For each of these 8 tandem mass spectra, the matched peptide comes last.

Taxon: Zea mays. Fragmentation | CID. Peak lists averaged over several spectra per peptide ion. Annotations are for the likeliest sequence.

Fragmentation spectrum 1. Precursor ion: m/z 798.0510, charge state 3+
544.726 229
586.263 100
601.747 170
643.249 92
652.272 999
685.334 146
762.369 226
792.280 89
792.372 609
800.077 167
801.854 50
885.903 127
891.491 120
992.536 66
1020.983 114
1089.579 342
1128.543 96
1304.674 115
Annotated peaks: 544.726 is b9++; 586.263 is b5; 601.747 is b10++; 652.272 is b11++; 685.334 is b6; 792.372 is precursor-NH3+++; 885.903 is b16++; 891.491 is y8; 992.536 is y9; 1020.983 is y18++; 1089.579 is y10; 1304.674 is y12
Peptide matches:
1) HDVPHVENC(cam)NTPTVAVC(cam)TTLK (90%)

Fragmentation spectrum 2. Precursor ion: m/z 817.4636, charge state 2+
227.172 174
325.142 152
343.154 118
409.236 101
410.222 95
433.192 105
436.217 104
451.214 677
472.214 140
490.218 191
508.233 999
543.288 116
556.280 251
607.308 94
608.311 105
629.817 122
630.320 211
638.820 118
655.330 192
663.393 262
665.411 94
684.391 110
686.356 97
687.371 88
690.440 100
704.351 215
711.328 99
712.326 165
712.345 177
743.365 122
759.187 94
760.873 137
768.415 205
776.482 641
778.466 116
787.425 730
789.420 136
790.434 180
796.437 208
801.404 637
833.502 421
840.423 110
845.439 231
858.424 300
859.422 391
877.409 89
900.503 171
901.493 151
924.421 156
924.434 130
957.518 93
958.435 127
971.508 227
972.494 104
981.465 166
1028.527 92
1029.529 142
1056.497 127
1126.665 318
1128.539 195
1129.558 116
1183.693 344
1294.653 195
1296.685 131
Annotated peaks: 227.172 is b2; 343.154 is GPST internal; 451.214 is y4; 490.218 is y5-H2O; 508.233 is y5; 663.393 is b6; 704.351 is y7; 776.482 is b7; 801.404 is y8; 833.502 is b8; 858.424 is y9; 971.508 is y10; 1126.665 is b11; 1183.693 is b12; 1294.653 is y13
Peptide matches:
1) IIIPPELGPPVGPSTF (99%)

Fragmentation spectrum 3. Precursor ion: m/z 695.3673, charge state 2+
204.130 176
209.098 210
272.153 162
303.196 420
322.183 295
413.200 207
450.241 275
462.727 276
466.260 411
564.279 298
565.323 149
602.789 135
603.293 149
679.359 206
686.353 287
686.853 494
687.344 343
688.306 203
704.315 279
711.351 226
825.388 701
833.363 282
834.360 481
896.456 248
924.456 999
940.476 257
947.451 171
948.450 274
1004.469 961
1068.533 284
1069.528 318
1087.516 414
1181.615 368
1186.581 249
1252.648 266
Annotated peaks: 204.130 is y2; 209.098 is b2; 303.196 is y3; 322.183 is b3; 413.200 is b7++; 450.241 is b4; 462.727 is b8++; 466.260 is y4; 564.279 is b5; 565.323 is y5; 679.359 is y6; 686.353 is precursor-H2O++; 686.853 is precursor-NH3++; 687.344 is precursor-NH3++ 13C; 711.351 is b6; 825.388 is b7; 896.456 is a8; 924.456 is b8; 940.476 is y8; 1068.533 is y9; 1069.528 is y9 13C; 1087.516 is b9; 1181.615 is y10; 1186.581 is b10; 1252.648 is y11
Peptide matches:
1) HAIQNFNVYVGK (99%)

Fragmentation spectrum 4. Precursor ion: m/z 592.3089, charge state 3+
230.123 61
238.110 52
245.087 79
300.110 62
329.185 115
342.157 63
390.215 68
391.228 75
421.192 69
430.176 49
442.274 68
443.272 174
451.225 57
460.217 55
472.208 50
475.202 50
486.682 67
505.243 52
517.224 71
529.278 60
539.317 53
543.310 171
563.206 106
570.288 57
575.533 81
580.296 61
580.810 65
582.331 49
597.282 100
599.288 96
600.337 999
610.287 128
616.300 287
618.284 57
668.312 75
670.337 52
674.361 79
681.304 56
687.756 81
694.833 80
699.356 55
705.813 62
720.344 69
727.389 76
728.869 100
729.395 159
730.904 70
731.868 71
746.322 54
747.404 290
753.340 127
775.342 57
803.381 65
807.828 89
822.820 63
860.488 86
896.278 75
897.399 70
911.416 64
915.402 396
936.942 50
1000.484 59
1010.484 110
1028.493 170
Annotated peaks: 300.110 is PSD internal; 329.185 is y3; 442.274 is y4; 460.217 is b3; 517.224 is b4; 543.310 is y5; 580.296 is y11++; 582.331 is y6-H2O; 599.288 is b5-NH3; 600.337 is y6; 616.300 is b5; 729.395 is y7-H2O; 747.404 is y7; 860.488 is y8; 897.399 is b8-H2O; 915.402 is b8; 1000.484 is a9; 1010.484 is b9-H2O; 1028.493 is b9
Peptide matches:
1) KEW(ox)GVPSDLFGTLPGR (99%)

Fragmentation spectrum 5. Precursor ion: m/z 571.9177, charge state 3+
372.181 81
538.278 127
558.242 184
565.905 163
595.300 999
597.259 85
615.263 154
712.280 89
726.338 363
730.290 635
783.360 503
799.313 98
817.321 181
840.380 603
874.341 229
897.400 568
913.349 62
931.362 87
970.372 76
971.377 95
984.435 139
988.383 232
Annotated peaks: 372.181 is b3; 538.278 is y4; 558.242 is b5; 565.905 is precursor-H2O+++; 595.300 is y5; 597.259 is b6-H2O; 615.263 is b6; 712.280 is b7-H2O; 726.338 is y6; 730.290 is b7; 783.360 is y7; 799.313 is b8-H2O; 817.321 is b8; 840.380 is y8; 874.341 is b9; 897.400 is y9; 913.349 is b10-H2O; 931.362 is b10; 970.372 is b11-H2O; 984.435 is y10; 988.383 is b11
Peptide matches:
1) KQDGEGDSGGGMGDYLK (99%)

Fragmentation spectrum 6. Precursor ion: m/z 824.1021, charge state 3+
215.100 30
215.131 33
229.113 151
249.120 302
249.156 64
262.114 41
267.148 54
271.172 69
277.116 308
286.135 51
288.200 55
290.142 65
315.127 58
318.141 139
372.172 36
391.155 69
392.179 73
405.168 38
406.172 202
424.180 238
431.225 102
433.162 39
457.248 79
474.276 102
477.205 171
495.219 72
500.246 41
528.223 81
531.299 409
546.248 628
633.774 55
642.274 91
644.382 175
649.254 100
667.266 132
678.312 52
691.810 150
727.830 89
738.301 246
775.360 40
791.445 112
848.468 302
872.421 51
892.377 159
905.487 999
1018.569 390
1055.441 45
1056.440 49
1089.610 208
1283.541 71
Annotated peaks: 215.100 is DV internal; 229.113 is LD internal; 262.114 is GGF internal; 267.148 is b5-H2O++; 271.172 is y2-NH3; 286.135 is DVA internal; 288.200 is y2; 315.127 is AGDA internal; 318.141 is PGY internal; 391.155 is FAGD internal; 392.179 is YLD internal; 431.225 is PGYL internal; 457.248 is y3-NH3; 474.276 is y3; 531.299 is y4; 546.248 is PGYLD internal; 644.382 is y5; 791.445 is y6; 848.468 is y7; 905.487 is y8; 1018.569 is y9; 1089.610 is y10
Peptide matches:
1) KFFAGDAPGYLDVALGGFIGWLR (90%)

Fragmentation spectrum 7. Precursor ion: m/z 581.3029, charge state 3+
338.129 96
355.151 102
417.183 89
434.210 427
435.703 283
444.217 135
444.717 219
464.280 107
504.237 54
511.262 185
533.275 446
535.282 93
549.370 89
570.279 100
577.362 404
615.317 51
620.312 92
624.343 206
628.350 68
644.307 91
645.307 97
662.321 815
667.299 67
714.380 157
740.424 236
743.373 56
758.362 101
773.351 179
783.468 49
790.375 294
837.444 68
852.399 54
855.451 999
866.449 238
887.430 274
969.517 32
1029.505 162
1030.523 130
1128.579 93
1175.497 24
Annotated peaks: 355.151 is PQE internal; 417.183 is y3-NH3; 434.210 is y3; 435.703 is y7-NH3++; 444.217 is y7++; 464.280 is PIGPV internal; 533.275 is y4; 549.370 is a6; 577.362 is b6; 644.307 is y5-H2O; 662.321 is y5; 740.424 is b7; 773.351 is y6-NH3; 790.375 is y6; 837.444 is b8-H2O; 855.451 is b8; 887.430 is y7
Peptide matches:
1) IPIGPVYDPQEVMQR (99%)

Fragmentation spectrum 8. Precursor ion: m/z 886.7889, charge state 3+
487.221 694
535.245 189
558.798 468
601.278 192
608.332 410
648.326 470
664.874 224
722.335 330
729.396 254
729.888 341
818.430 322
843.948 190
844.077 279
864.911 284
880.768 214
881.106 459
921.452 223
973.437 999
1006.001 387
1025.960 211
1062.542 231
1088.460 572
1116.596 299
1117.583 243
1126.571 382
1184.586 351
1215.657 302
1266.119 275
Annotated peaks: 487.221 is y8++; 535.245 is b5; 558.798 is b11++; 601.278 is y10++; 608.332 is b12++; 648.326 is b6; 664.874 is b13++; 722.335 is y12++; 729.396 is b14++; 729.888 is b14++ 13C; 818.430 is b8; 844.077 is y23+++; 880.768 is precursor-H2O+++; 881.106 is precursor-NH3+++; 973.437 is y8; 1006.001 is y18++; 1062.542 is y19++; 1088.460 is y9; 1116.596 is b11; 1117.583 is b11 13C; 1126.571 is y21++; 1215.657 is b12
Peptide matches:
1) KYDGALGLLNAVLEIDPNHSEAYR (90%)